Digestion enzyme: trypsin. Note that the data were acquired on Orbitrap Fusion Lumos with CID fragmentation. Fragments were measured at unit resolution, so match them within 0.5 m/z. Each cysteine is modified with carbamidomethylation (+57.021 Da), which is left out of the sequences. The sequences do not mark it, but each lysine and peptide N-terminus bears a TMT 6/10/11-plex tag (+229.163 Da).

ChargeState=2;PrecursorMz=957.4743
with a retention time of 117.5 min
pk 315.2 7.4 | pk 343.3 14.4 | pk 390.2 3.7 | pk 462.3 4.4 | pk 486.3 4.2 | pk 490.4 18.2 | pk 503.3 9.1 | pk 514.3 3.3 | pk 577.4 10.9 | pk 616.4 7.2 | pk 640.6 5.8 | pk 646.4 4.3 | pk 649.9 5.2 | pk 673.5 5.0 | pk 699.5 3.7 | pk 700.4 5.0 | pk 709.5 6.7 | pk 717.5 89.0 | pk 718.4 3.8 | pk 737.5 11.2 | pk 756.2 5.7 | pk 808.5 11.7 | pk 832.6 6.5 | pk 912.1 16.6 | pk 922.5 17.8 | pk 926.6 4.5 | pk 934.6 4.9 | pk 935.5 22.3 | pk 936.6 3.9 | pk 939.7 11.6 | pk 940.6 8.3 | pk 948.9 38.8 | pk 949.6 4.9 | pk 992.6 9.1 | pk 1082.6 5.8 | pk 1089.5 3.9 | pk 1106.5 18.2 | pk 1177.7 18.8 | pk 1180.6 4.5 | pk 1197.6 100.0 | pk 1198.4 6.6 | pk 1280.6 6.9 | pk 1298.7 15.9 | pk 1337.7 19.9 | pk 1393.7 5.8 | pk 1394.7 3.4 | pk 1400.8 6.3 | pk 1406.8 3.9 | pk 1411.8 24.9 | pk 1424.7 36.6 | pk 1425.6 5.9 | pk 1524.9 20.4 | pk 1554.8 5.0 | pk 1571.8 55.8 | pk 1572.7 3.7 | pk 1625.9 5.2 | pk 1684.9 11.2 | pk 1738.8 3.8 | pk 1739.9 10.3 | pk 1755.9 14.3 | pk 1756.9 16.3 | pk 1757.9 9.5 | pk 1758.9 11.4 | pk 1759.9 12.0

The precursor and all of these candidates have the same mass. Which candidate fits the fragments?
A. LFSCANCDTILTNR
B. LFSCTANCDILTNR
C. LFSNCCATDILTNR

Pick A, LFSCANCDTILTNR. Compare the matched b and y ions: 24 for A, 16 for B and 16 for C.

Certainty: confident
Marked peaks: 315.2 (a1); 343.3 (b1); 390.2 (y3); 462.3 (a2); 486.3 (y4-NH3); 490.4 (b2); 503.3 (y4); 577.4 (b3); 616.4 (y5); 699.5 (y6-H2O); 709.5 (a4); 717.5 (y6); 718.4 (y6 iso1); 737.5 (b4); 808.5 (b5); 832.6 (y7); 922.5 (b6); 948.9 (p-H2O++); 992.6 (y8); 1082.6 (b7); 1089.5 (y9-NH3); 1106.5 (y9); 1177.7 (y10); 1180.6 (b8-NH3); 1197.6 (b8); 1198.4 (b8 iso1); 1280.6 (b9-H2O); 1298.7 (b9); 1337.7 (y11); 1393.7 (b10-H2O); 1406.8 (y12-H2O); 1411.8 (b10); 1424.7 (y12); 1425.6 (y12 iso1); 1524.9 (b11); 1554.8 (y13-NH3); 1571.8 (y13); 1572.7 (y13 iso1); 1625.9 (b12); 1739.9 (b13)